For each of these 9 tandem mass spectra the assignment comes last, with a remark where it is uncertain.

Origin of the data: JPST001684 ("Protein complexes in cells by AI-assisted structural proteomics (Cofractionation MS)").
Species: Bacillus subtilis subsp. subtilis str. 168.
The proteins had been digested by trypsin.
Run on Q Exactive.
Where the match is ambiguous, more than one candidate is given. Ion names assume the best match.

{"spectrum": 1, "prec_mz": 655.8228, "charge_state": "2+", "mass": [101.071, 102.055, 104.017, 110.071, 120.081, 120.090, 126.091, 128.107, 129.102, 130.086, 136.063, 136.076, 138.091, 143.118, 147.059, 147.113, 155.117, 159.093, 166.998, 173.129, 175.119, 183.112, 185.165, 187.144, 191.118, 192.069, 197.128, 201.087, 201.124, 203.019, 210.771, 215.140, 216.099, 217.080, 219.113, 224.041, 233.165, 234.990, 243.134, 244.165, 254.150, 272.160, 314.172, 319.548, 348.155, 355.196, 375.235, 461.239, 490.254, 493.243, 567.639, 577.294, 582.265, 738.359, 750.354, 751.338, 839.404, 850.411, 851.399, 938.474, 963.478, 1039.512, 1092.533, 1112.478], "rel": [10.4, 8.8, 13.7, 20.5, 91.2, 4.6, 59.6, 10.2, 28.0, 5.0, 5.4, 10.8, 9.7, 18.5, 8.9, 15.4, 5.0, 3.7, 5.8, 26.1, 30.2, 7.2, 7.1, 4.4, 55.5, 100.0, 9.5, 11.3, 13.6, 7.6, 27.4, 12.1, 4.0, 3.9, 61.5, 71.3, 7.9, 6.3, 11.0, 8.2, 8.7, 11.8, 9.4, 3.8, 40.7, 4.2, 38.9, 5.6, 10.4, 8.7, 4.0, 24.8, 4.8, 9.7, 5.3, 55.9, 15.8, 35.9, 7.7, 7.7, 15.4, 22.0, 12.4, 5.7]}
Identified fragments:
175.119: y1 +R
375.235: y3 +SL
577.294: y5 +SN[+0.9840]
751.338: y6 +C[+71.0371]
850.411: y7 +V
1092.533: y9 +EL
219.113: b2 +FA
348.155: b3 +E
461.239: b4 +L
191.118: a2
173.129: int SL-CO
183.112: int SL-H2O
201.087: int AE
201.124: int SL
215.140: int EL-CO
243.134: int EL
314.172: int AEL
102.055: immonium E
120.081: immonium F
Best match: FAELVC[+71.0371]SN[+0.9840]SLR
How sure: very likely
Runners-up: n/a
Observed mass: 1309.631 Da

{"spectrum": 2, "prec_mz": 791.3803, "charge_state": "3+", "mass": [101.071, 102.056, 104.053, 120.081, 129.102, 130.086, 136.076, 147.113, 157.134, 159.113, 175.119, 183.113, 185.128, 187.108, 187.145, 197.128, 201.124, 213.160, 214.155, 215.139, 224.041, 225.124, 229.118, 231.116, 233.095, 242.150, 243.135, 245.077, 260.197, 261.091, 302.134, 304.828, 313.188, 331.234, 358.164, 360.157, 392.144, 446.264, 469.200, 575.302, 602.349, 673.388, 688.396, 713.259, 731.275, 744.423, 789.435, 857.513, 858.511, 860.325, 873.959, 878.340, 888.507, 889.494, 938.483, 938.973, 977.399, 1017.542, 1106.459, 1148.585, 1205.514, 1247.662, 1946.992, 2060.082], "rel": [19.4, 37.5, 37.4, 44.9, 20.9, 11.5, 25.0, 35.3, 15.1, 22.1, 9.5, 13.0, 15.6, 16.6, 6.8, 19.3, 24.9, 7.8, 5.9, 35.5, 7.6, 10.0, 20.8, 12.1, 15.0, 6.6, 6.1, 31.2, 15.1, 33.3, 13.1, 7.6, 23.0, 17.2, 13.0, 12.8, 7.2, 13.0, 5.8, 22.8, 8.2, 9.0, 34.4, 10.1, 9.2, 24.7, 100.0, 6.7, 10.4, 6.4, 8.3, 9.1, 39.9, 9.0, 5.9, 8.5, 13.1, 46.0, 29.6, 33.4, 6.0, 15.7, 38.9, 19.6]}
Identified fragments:
147.113: y1 +K
260.197: y2 +L
331.234: y3 +A
446.264: y4 +D
575.302: y5 +E
688.396: y6 +L
789.435: y7 +T
888.507: y8 +V
1017.542: y9 +E
243.135: b2 +EL
358.164: b3 +D
731.275: b6 +EDE
878.340: b7 +F
977.399: b8 +V
1106.459: b9 +E
1205.514: b10 +V
129.102: y1-H2O
130.086: y1-NH3
225.124: b2-H2O
469.200: b4-H2O
713.259: b6-H2O
860.325: b7-H2O
102.056: a1
215.139: a2
157.134: int AL-CO
183.113: int VT-H2O
185.128: int AL
201.124: int VT
229.118: int LD
245.077: int DE
392.144: int DEF
104.053: immonium M
120.081: immonium F
Best match: ELDEDEFVEVM(ox)EVTLEDALK as its M+3 isotope
How sure: very likely
Runners-up: n/a
PTMs: oxidation on M11
Explained intensity: 62%
Backbone bonds with an ion: 16 of 19
Observed mass: 2371.119 Da (M+3 peak)

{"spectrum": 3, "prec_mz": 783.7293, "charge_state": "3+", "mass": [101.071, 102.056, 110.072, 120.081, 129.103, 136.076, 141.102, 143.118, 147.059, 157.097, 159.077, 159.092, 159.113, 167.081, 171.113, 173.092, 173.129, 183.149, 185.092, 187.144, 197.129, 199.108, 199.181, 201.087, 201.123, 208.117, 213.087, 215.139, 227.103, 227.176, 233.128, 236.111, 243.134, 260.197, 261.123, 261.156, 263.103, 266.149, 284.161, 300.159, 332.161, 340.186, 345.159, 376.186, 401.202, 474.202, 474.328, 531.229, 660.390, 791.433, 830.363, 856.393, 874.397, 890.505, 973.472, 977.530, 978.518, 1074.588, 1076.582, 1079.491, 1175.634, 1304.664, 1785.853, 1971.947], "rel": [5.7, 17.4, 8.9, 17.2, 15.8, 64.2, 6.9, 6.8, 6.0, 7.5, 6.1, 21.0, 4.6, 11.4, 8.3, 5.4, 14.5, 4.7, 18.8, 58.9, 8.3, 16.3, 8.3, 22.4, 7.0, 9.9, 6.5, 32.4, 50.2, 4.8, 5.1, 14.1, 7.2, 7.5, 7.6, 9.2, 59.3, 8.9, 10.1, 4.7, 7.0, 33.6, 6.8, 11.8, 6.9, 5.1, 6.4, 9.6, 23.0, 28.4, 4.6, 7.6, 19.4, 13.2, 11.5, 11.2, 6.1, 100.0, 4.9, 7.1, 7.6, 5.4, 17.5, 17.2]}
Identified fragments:
260.197: y2 +IK
187.144: y3^2 +L
474.328: y4 +T
660.390: y6 +GE
791.433: y7 +M
890.505: y8 +V
977.530: y9 +S
1074.588: y10 +P
1175.634: y11 +T
215.139: b2 +TL
401.202: b4 +N[+0.9840]A
874.397: b8
973.472: b9 +V
129.103: y1-H2O
197.129: b2-H2O
856.393: b8-H2O
266.149: int PSV-H2O
284.161: int PSV
345.159: int C[+71.0371]GI
474.202: int LN[+0.9840]AC[+71.0371]
102.056: immonium E
Best match: TLN[+0.9840]AC[+71.0371]GIEVAETPSVMGETLIK as its M+1 isotope
How sure: very likely
Runners-up: n/a
Observed mass: 2348.166 Da (M+1 peak)

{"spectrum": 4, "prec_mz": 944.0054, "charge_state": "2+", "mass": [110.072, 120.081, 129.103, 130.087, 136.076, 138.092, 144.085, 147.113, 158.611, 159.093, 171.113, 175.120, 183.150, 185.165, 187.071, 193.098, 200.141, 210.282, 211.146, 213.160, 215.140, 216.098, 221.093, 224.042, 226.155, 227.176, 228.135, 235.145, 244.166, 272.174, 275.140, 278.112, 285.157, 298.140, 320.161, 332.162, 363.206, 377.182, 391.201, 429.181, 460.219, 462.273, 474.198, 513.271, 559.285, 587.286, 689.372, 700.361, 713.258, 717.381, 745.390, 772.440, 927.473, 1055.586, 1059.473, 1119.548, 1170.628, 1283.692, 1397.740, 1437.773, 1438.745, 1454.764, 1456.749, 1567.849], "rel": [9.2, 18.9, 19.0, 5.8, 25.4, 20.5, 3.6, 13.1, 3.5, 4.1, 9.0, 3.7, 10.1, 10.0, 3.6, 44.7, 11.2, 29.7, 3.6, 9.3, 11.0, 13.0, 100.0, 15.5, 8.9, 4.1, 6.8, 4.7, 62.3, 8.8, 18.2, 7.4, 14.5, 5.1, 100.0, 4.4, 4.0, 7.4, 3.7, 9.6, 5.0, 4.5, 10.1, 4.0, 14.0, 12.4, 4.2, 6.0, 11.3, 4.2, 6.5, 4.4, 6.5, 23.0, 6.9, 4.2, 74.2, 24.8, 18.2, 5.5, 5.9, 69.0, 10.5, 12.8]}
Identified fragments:
147.113: y1 +K
244.166: y2 +P
1055.586: y9
1170.628: y10 +D
1283.692: y11 +I
1397.740: y12 +N
1454.764: y13 +G
1567.849: y14 +L
221.093: b2 +GY
320.161: b3 +V
717.381: b7
129.103: y1-H2O
130.087: y1-NH3
226.155: y2-H2O
587.286: b6-NH3
700.361: b7-NH3
193.098: a2
171.113: int LG
185.165: int VL-CO
200.141: int NI-CO
213.160: int VL
215.140: int TI
227.176: int II
228.135: int NI
285.157: int LGN
136.076: immonium Y
Best match: GYVLGNIDC[+71.0371]TIIAQ[-17.0265]KPK
How sure: long shot
Runners-up: n/a
Observed mass: 1885.996 Da

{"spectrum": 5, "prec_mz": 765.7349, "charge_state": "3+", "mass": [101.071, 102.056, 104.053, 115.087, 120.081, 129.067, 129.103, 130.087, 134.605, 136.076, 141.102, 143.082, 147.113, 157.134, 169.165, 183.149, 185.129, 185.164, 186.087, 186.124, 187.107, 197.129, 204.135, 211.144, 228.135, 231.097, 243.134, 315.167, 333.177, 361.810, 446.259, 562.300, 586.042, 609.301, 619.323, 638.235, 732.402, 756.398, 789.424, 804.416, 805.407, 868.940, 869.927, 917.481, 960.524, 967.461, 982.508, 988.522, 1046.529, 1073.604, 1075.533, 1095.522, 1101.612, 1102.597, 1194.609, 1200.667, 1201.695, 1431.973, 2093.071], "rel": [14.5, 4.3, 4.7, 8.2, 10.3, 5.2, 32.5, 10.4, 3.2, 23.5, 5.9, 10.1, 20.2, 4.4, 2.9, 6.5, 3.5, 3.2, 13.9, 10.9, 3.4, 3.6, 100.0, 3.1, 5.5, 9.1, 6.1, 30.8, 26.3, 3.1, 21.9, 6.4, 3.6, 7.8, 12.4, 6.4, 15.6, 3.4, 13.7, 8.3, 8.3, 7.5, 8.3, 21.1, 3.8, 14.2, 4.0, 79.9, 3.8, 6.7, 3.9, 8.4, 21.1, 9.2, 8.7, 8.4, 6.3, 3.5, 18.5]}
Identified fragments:
147.113: y1 +K
204.135: y2 +G
333.177: y3 +E
446.259: y4 +L
967.461: y9
1095.522: y10 +Q
1194.609: y11 +V
562.300: b4
619.323: b5 +G
732.402: b6 +I
789.424: b7 +G
917.481: b8 +Q
988.522: b9 +A
1101.612: b10 +I
1200.667: b11 +V
804.416: b15^2
868.940: b16^2 +E
1046.529: b19^2 +ILE
129.103: y1-H2O
130.087: y1-NH3
186.124: y2-H2O
187.107: y2-NH3
315.167: y3-H2O
960.524: a9
1073.604: a10
115.087: int AA-CO
143.082: int AA
157.134: int AI-CO
185.129: int AI
186.087: int GQ
228.135: int VQ
243.134: int EI
101.071: immonium Q
102.056: immonium E
136.076: immonium Y
Best match: RLYEGIGQAIVQAADEILEGK with a sodium ion in place of a proton (+21.982 Da); the site is not settled
How sure: very likely
Runners-up: n/a
Observed mass: 2294.183 Da

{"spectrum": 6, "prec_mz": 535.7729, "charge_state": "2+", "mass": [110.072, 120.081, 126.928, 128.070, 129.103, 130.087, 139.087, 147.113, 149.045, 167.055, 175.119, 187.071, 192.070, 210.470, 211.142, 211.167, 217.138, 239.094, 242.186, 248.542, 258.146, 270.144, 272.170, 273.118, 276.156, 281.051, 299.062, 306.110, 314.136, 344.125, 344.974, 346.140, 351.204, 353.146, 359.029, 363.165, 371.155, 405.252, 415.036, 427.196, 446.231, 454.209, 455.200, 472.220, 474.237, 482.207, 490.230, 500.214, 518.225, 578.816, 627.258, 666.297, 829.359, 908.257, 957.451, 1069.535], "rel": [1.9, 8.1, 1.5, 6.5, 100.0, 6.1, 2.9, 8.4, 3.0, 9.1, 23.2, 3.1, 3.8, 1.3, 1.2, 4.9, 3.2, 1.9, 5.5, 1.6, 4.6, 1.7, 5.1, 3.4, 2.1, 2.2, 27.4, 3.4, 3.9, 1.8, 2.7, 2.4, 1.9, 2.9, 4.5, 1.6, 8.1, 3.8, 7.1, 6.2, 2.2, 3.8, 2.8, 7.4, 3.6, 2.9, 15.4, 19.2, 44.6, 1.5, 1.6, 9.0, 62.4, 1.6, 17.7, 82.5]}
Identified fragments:
175.119: y1 +R
666.297: y6
829.359: y7 +Y
957.451: y8 +K
242.186: b2 +LK
405.252: b3 +Y
518.225: int KYEN(-nh3)
110.072: immonium H
Best match: LKYEN(-nh3)GAHR
How sure: toss-up
Runners-up: n/a
Observed mass: 1069.531 Da

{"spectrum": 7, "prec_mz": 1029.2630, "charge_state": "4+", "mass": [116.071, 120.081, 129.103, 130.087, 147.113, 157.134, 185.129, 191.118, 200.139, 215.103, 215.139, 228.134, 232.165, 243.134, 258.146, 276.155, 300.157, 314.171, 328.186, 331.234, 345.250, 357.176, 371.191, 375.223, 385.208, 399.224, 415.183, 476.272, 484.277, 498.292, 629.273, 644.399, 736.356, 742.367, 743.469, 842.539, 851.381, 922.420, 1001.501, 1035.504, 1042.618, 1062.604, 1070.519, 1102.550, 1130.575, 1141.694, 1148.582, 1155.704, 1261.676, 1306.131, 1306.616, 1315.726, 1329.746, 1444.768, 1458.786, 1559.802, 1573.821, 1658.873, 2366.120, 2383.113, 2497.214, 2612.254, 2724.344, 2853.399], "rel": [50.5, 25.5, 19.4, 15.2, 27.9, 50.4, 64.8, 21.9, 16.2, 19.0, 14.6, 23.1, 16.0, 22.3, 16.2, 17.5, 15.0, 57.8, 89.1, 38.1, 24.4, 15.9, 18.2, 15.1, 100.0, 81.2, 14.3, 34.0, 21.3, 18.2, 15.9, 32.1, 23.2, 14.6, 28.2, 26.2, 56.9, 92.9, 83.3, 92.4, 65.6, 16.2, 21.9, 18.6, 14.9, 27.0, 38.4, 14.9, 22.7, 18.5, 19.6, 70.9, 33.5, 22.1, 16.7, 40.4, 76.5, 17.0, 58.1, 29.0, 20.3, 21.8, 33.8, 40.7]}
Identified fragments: no assignments
Best match: unidentified
Observed mass: 4113.023 Da

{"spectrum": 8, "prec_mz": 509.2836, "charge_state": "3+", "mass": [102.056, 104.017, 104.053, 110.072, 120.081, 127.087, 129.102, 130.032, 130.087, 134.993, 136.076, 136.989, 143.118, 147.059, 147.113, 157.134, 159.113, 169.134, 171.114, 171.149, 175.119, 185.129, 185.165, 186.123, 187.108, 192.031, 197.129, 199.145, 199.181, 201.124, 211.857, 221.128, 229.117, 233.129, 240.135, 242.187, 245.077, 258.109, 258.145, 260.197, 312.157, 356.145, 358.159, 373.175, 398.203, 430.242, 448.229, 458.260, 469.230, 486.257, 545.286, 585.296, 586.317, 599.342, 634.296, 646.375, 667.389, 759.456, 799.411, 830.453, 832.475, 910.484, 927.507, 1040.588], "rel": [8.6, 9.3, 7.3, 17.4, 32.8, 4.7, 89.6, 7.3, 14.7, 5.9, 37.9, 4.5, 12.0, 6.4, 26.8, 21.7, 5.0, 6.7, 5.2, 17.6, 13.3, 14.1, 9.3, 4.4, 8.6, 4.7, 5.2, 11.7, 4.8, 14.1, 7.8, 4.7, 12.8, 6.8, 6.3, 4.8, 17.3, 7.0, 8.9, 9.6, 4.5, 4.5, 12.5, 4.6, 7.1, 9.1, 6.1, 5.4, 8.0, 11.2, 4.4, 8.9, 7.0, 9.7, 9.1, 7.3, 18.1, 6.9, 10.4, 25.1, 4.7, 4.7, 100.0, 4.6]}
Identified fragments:
147.113: y1 +K
398.203: y4 +PD(-h2o)G
667.389: y6 +LR
830.453: y7 +Y
927.507: y8 +P
1040.588: y9 +L
258.145: b2 +KE
373.175: b3 +D
486.257: b4 +I
599.342: b5 +L
129.102: y1-H2O
130.087: y1-NH3
186.123: y2-H2O
187.108: y2-NH3
910.484: y8-NH3
240.135: b2-H2O
356.145: b3-NH3
469.230: b4-NH3
458.260: a4
358.159: int EDI
102.056: immonium E
136.076: immonium Y
Best match: KEDILPYLRPD(-h2o)GK
How sure: very likely
Runners-up: n/a
PTMs: dehydration on D11
Precursor error: -0.7 ppm
Explained intensity: 52%
Backbone bonds with an ion: 8 of 12
Observed mass: 1524.829 Da

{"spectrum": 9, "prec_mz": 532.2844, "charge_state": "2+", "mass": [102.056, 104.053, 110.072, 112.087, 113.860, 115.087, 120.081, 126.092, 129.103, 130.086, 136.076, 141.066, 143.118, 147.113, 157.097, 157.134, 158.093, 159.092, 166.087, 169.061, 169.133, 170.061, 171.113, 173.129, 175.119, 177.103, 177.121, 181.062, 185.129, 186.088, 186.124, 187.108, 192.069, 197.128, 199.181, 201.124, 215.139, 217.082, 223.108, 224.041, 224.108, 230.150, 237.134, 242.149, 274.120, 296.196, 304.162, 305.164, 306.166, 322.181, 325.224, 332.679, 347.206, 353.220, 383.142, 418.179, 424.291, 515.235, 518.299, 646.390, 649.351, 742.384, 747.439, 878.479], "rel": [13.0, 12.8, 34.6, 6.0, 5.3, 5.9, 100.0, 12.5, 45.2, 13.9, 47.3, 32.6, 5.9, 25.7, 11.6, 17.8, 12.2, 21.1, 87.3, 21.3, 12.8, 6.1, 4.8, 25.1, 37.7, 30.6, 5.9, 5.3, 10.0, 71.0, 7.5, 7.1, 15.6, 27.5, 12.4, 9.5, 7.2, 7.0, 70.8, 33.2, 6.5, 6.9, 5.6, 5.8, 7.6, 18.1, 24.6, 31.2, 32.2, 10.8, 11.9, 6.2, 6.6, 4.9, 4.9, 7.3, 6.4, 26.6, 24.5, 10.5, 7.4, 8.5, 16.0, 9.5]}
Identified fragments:
166.087: y1 +F
223.108: y2 +G
322.181: y3 +V
518.299: y5 +PV
646.390: y6 +K
747.439: y7 +T
878.479: y8 +M
186.088: b2 +AN
418.179: b4 +MT
742.384: b7 +KPV
169.061: b2-NH3
158.093: a2
296.196: int PVV
325.224: int KPV
353.220: int PVVG
424.291: int KPVV
104.053: immonium M
120.081: immonium F
Best match: ANMTKPVVGF
How sure: near certain
Runners-up: n/a
PTMs: none
Precursor error: +1.0 ppm
Explained intensity: 41%
Backbone bonds with an ion: 7 of 9
Observed mass: 1062.554 Da